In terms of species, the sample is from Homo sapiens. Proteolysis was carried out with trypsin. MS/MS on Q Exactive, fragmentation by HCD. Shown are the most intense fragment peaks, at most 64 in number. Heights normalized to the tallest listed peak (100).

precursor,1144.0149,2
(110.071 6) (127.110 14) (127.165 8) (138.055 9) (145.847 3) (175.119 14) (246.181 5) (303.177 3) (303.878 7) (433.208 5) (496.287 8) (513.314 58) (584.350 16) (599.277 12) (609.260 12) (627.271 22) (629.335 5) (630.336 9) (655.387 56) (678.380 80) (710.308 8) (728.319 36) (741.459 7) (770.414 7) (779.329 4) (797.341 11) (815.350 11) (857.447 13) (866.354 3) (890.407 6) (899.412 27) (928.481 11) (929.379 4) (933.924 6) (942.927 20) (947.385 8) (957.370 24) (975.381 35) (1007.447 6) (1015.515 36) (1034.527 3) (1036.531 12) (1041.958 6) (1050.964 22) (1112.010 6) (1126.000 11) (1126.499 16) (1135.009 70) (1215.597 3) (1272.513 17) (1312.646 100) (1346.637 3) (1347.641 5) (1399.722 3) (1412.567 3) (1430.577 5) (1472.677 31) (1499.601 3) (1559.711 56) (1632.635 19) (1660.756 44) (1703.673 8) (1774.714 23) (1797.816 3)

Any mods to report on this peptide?
Yes. Reportable: carbamidomethylation on C9.

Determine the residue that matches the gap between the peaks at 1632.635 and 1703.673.
The two peaks differ by 71.038; this matches alanine (A), residue mass 71.037.

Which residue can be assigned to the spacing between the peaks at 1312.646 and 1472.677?
Gap 160.031: cysteine (C) with carbamidomethylation, residue mass 160.031.

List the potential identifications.
SVSESHTSC(cam)PAESASDAAPLQR
Certainty: 0.99
Competing matches: -

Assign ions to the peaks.
y13 = 1312.65, prec-H2O^2 = 1135.01, y4 = 513.31, y15 = 1559.71, y6 = 655.39, y16 = 1660.76, b7 = 728.32, y10 = 1015.52, b9 = 975.38, y14 = 1472.68, y17^2 = 899.41, b9-H2O = 957.37, b18 = 1774.71, b6 = 627.27, y20^2 = 1050.96, y18^2 = 942.93, b16 = 1632.64, b12 = 1272.51, y5 = 584.35, y1 = 175.12, y8 = 857.45, a6 = 599.28, b6-H2O = 609.26, y9 = 928.48, b8 = 815.35, b8-H2O = 797.34, b7-H2O = 710.31, b17 = 1703.67, a9 = 947.39, y4-NH3 = 496.29, y7 = 770.41, y18-H2O^2 = 933.92, immonium H = 110.07, y19^2 = 1007.45, y17-H2O^2 = 890.41, y20-H2O^2 = 1041.96, b14 = 1430.58, y12 = 1215.60, y17 = 1797.82, y2 = 303.18, b14-H2O = 1412.57, b15-H2O = 1499.60

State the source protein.
TBC1 domain family member 22A (TBC1D22A, Q8WUA7), residues 143 to 164.

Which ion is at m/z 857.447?
m/z 857.447 is labelled y8, which refers to the last 8 residues (SDAAPLQR), charge 1+.